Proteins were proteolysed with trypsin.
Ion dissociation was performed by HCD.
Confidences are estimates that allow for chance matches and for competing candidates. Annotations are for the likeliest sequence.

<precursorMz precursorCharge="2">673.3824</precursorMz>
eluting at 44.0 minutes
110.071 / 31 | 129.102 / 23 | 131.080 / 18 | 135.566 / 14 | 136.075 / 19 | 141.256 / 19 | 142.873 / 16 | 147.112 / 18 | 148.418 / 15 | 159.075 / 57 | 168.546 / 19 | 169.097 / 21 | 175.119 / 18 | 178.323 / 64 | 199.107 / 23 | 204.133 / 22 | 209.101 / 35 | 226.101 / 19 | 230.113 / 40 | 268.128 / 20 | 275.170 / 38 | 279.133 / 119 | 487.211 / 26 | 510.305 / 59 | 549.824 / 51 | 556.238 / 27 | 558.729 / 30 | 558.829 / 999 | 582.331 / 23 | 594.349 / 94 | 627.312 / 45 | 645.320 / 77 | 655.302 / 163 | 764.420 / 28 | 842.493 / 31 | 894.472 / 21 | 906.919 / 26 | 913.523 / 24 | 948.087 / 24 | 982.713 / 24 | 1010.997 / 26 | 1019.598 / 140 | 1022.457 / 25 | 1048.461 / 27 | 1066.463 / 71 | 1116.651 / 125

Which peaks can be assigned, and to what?
y1 +K at 147.112 | y2 +G at 204.133 | y3 +A at 275.170 | y6 +HGL at 582.331 | y10 at 1019.598 | y10²⁺ at 510.305 | y11 +P at 1116.651 | y11²⁺ at 558.829 | y12²⁺ +A at 594.349 | b2 +SA at 159.075 | b3 +A at 230.113 | b8 at 764.420 | y1-H2O at 129.102 | a2 at 131.080 | internal AP at 169.097 | immonium H at 110.071

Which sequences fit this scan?
SAAPPVQLHGLAGK
Reliability: 0.99

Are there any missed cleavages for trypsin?
None present.